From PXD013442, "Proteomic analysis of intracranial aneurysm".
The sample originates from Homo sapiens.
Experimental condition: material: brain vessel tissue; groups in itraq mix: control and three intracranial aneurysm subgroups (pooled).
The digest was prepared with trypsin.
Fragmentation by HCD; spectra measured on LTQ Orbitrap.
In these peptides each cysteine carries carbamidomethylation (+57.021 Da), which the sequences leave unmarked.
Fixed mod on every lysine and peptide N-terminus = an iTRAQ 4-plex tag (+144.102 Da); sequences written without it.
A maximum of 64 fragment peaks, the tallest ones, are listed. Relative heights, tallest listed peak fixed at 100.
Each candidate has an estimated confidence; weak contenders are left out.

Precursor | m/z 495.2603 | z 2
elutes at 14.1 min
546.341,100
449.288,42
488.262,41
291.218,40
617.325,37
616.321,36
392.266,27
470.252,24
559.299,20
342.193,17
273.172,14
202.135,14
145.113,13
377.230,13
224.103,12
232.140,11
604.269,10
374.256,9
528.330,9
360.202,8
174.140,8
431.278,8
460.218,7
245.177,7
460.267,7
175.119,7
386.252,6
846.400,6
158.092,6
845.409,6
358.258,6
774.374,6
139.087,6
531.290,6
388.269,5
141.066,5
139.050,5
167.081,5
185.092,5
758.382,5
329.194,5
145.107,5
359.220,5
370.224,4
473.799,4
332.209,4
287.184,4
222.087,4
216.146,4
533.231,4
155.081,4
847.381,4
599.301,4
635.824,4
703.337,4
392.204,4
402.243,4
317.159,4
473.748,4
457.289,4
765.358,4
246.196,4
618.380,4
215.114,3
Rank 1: AAVAGEDGR - high
Modified residues: only the fixed ones; Calculated mass: 988.5060 Da; Mass error: +0.1 ppm; Backbone bonds with an ion: 6 of 8; Precursor neutral mass: 988.506 Da
Annotation: 175.12 = y1 +R; 232.14 = y2 +G; 533.23 = y5 +GED; 604.27 = y6 +A; 703.34 = y7 +V; 774.37 = y8 +A; 216.15 = b1 +A; 287.18 = b2 +A; 386.25 = b3 +V; 457.29 = b4 +A; 758.38 = b7 +GED; 158.09 = y1-NH3; 215.11 = y2-NH3; 358.26 = a3